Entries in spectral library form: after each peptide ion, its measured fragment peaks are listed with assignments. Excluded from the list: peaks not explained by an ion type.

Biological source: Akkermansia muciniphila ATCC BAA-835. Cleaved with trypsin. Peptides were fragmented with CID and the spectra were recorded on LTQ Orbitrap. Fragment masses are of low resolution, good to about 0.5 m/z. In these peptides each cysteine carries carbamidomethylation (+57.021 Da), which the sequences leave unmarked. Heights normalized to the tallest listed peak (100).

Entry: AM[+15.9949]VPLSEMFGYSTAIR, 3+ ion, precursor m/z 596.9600
288.0 / 34 = y(2)
317.9 / 17 = b(3)
359.0 / 18 = y(3)
457.7 / 25 = y(8)^2+
460.1 / 21 = y(4)
511.5 / 60 = b(9)^2+
523.1 / 27 = y(9)^2+
540.0 / 43 = b(10)^2+
547.2 / 41 = y(5)
578.8 / 81 = y(10)-18^2+
621.6 / 68 = b(11)^2+
665.2 / 52 = b(12)^2+
706.6 / 33 = b(13)-18^2+
710.4 / 28 = y(6)
736.3 / 27 = y(13)^2+
742.2 / 84 = b(14)-18^2+
744.1 / 49 = b(7)
751.1 / 29 = b(14)^2+
767.2 / 55 = y(7)
875.1 / 100 = b(8)
1079.3 / 37 = b(10)
1242.3 / 13 = b(11)
How sure: 99%

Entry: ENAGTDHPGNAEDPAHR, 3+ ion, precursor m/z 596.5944
383.3 / 27 = y(3)
480.4 / 87 = y(4)
481.5 / 18 = y(4) 13C
515.7 / 52 = y(15)^3+
532.6 / 38 = y(10)^2+ or b(11)^2+
658.2 / 40 = y(12)^2+
724.5 / 39 = y(6)
737.3 / 100 = y(14)^2+
795.3 / 14 = y(7)
909.4 / 7 = y(8)
How sure: 99%

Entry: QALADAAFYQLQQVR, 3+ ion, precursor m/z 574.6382
175.1 / 56 = y(1)
274.2 / 22 = y(2)
402.3 / 29 = y(3)
467.7 / 47 = y(7)^2+
476.1 / 35 = b(9)^2+
530.4 / 23 = y(4)
596.7 / 90 = b(11)^2+
724.8 / 32 = b(13)^2+
774.2 / 76 = b(14)^2+
788.2 / 100 = b(8)
1079.4 / 33 = b(10)
How sure: 99%